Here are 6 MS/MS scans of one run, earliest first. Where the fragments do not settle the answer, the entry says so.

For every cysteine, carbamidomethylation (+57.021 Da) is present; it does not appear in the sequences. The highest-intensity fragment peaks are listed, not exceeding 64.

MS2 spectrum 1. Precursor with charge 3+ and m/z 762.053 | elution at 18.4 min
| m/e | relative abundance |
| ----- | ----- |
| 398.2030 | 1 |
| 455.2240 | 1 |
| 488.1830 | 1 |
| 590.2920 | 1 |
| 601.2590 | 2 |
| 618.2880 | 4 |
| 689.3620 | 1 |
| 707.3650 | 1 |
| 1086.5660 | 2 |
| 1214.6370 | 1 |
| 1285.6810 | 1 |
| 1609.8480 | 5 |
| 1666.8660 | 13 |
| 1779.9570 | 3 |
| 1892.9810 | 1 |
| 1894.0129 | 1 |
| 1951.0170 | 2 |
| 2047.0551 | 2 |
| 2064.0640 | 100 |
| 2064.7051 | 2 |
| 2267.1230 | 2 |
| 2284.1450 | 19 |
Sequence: GYP[Oxidation]GNIGPVGAAGAP[Oxidation]GPHGPVGPAGK
Posterior probability: 0.30
Neutral mass: 2283.137 Da
Annotation:
1086.5660	y12
1214.6370	y14
1285.6810	y15
707.3650	y17 2+
1609.8480	y19
1666.8660	y20
1779.9570	y21
1894.0129	y22
1951.0170	y23
2064.0640	y24
618.2880	b6
2047.0551	y24-NH3
488.1830	b5-NH3
601.2590	b6-NH3
590.2920	a6
2284.1450	prec
398.2030	int(P[Oxidation]GNI)
455.2240	int(P[Oxidation]GNIG)

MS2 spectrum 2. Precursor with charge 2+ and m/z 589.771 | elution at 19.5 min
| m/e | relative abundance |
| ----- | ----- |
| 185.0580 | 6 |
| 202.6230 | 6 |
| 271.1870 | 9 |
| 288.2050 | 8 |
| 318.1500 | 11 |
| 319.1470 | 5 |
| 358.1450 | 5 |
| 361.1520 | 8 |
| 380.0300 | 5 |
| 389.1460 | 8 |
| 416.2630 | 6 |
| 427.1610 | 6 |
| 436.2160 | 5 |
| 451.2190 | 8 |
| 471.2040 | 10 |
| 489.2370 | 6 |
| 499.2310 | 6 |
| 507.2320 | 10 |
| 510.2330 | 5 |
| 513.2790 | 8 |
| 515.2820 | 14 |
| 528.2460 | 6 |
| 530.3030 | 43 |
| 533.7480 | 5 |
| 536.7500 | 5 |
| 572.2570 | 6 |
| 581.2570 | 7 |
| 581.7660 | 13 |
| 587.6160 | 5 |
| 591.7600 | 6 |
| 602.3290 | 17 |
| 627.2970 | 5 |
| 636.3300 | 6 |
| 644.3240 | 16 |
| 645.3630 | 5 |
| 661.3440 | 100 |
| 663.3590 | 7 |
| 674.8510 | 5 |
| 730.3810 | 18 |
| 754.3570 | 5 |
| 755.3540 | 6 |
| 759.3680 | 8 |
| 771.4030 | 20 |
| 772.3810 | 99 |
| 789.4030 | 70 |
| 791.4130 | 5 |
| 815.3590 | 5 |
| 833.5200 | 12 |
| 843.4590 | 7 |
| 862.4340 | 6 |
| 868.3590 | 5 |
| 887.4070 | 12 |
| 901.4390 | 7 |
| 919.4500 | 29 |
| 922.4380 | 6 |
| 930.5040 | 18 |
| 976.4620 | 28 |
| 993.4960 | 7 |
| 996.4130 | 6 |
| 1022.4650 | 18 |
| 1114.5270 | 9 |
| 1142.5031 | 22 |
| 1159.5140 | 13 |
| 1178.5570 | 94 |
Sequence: none found
Neutral mass: 1177.527 Da

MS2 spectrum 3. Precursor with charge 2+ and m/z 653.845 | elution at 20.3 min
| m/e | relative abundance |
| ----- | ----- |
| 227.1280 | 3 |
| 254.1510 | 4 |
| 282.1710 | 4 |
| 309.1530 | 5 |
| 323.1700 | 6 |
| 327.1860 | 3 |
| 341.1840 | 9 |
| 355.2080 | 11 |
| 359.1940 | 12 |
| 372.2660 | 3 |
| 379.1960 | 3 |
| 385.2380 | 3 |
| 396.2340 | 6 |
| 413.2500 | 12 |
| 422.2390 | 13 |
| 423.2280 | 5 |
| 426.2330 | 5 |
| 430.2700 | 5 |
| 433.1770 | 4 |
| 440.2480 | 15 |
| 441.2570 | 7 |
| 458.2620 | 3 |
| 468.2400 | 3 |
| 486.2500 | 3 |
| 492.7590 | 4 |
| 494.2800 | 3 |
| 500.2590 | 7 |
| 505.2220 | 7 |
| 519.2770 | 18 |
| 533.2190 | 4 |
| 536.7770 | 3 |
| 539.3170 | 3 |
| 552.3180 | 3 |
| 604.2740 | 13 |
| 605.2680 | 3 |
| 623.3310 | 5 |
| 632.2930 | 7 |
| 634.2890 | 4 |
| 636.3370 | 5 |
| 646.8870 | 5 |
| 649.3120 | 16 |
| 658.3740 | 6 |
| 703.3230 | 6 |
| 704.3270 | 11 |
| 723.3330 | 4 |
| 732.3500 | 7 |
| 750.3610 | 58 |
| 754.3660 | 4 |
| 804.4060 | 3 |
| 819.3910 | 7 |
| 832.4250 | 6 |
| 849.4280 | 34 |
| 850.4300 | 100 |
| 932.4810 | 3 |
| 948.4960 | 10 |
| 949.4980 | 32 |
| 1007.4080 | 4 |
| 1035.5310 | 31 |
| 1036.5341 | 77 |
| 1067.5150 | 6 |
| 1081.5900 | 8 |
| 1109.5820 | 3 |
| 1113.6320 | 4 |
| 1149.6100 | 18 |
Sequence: GTLSVVTMYHAK
Posterior probability: 0.98
Chemical formula: C58H95N15O17S
Source protein: Complement C3 (C3, P01024)
Protein's organism: Homo sapiens
Neutral mass: 1305.675 Da
Specificity: one end was not made by the enzyme
Annotation:
355.2080	y3
649.3120	y5
750.3610	y6
849.4280	y7
948.4960	y8
1035.5310	y9
359.1940	b4
458.2620	b5
658.3740	b7
500.2590	y4-H2O
632.2930	y5-NH3
732.3500	y6-H2O
254.1510	b3-H2O
341.1840	b4-H2O
440.2480	b5-H2O
539.3170	b6-H2O
533.2190	int(TMYH)

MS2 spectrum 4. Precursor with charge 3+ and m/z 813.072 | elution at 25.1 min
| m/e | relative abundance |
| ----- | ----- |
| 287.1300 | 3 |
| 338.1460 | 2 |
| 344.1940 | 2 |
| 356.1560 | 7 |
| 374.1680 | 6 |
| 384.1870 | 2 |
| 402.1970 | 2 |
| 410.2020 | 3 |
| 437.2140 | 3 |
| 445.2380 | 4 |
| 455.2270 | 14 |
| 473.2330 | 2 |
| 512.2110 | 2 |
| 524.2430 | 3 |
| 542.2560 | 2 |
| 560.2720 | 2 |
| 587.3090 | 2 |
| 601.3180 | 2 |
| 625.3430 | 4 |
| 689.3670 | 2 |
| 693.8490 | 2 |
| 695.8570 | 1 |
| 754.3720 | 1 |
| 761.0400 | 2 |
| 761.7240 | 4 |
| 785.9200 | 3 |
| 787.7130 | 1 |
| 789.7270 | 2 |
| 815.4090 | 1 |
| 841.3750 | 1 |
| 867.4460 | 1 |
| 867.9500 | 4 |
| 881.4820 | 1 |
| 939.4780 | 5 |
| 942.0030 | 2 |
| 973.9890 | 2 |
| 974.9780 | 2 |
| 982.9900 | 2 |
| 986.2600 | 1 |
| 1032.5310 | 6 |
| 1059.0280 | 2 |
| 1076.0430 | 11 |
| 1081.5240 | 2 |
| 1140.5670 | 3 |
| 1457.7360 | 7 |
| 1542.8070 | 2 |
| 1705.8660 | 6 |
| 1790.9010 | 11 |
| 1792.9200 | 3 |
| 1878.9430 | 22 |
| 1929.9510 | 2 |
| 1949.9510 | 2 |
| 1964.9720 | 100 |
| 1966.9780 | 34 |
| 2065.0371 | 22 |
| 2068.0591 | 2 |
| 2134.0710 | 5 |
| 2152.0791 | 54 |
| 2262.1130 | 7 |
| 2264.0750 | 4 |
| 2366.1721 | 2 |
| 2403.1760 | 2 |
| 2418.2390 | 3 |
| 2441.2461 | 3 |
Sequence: ASQSVSSS[Dehydrated]YLSWYQQKPGQAPR
Posterior probability: 0.15
Other contenders: ASQSVSSSYLS[Dehydrated]WYQQKPGQAPR, probability 0.15
Localization is not certain.
Neutral mass: 2436.194 Da
Annotation (top candidate):
625.3430	y6
881.4820	y8
1790.9010	y15
939.4780	y16 2+
1964.9720	y17
982.9900	y17 2+
1032.5310	y18 2+
1076.0430	y19 2+
2366.1721	y21
287.1300	b3
374.1680	b4
473.2330	b5
560.2720	b6
1966.9780	b18
973.9890	y17-H2O 2+
2134.0710	y19-NH3
2262.1130	y20-NH3
356.1560	b4-H2O
455.2270	b5-H2O
542.2560	b6-H2O
1949.9510	b18-NH3
974.9780	b18-H2O 2+

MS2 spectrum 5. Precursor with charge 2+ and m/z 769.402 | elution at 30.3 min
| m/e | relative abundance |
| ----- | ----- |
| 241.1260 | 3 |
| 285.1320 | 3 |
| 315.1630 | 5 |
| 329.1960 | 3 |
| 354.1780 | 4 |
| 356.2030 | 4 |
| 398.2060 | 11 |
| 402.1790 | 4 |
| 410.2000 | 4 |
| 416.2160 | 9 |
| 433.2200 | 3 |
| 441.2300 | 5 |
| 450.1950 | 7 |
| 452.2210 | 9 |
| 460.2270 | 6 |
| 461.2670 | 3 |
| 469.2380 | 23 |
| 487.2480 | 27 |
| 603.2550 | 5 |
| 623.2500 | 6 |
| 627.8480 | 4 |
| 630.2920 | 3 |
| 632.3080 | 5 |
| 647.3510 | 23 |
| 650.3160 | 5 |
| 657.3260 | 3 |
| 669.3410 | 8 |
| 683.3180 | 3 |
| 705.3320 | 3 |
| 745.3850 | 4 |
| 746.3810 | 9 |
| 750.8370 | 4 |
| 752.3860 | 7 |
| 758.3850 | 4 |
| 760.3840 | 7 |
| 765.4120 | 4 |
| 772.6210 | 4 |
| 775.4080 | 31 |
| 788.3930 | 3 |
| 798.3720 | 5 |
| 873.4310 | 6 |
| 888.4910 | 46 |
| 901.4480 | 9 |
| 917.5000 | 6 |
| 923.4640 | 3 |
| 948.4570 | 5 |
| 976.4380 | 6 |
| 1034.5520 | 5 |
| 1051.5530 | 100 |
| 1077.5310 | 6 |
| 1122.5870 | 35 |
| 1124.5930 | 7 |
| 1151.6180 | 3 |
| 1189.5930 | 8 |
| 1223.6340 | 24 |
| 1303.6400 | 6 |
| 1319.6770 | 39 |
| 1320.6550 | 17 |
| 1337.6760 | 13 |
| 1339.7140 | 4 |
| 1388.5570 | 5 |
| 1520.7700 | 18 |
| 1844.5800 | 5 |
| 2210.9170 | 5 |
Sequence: TVNTAYGSNGVSVLR
Posterior probability: 0.90
Chemical formula: C65H108N20O23
Source protein: Neuroplastin (NPTN, Q9Y639)
Protein's organism: Homo sapiens
Neutral mass: 1536.789 Da
Specificity: one end was not made by the enzyme
Annotation:
888.4910	y9
1051.5530	y10
1122.5870	y11
1223.6340	y12
1337.6760	y13
669.3410	y13 2+
315.1630	b3
416.2160	b4
487.2480	b5
650.3160	b6
1319.6770	y13-H2O
1320.6550	y13-NH3
398.2060	b4-H2O
469.2380	b5-H2O
632.3080	b6-H2O
760.3840	prec-H2O 2+
450.1950	int(NTAY)

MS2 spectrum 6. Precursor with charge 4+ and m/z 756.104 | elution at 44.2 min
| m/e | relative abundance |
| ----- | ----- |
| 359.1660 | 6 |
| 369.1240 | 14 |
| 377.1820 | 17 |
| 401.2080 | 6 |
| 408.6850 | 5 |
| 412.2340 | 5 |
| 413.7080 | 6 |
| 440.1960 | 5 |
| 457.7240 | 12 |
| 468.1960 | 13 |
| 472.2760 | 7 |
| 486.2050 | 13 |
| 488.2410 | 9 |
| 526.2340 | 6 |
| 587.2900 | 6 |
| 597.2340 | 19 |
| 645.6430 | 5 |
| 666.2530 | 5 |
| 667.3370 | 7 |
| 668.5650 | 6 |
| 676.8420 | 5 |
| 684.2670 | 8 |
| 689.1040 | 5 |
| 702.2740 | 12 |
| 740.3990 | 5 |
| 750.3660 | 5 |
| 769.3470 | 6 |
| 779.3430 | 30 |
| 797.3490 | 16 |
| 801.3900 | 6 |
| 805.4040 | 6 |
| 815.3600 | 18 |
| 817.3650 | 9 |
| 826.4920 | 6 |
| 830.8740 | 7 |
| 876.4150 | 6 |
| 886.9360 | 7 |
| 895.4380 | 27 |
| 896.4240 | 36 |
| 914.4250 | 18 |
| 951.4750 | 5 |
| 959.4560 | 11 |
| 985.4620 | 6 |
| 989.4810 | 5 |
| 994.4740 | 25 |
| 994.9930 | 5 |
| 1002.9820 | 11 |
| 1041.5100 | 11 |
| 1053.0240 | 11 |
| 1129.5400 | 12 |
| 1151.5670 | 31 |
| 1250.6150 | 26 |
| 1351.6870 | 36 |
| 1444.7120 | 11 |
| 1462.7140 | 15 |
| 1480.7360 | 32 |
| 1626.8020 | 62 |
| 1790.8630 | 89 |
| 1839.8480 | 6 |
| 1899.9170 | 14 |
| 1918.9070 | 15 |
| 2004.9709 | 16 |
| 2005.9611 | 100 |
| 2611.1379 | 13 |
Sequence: EFEYDLLVNADVNSTQHQQWFYFK
Posterior probability: 0.10
Other contenders: VFNYGGYLSVHM[Oxidation]RCHTGEKPLHCN[Deamidated]K, probability 0.05; VFNYGGYLSVHM[Oxidation]RCHTGEKPLHCNK at M+1, probability 0.05; VFNYGGYLSVHMRCHTGEKP[Oxidation]LHCNK at M+1, probability 0.05
Neutral mass: 3020.387 Da
Annotation (top candidate):
750.3660	y11 2+
914.4250	y14 2+
797.3490	b6
587.2900	y4-NH3
666.2530	b5-H2O

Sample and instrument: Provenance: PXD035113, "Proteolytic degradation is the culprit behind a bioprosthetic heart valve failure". Origin (species): Homo sapiens. The study asks which factors drive structural valve deterioration of bioprosthetic heart valves fixed with ethylene glycol diglycidyl ether (EGDE) instead of glutaraldehyde. Proteomes of EGDE-treated bioprosthetic valves explanted because of structural valve deterioration were compared with native aortic valves excised for calcific aortic valve disease. For digestion, trypsin was used. Measured on maXis.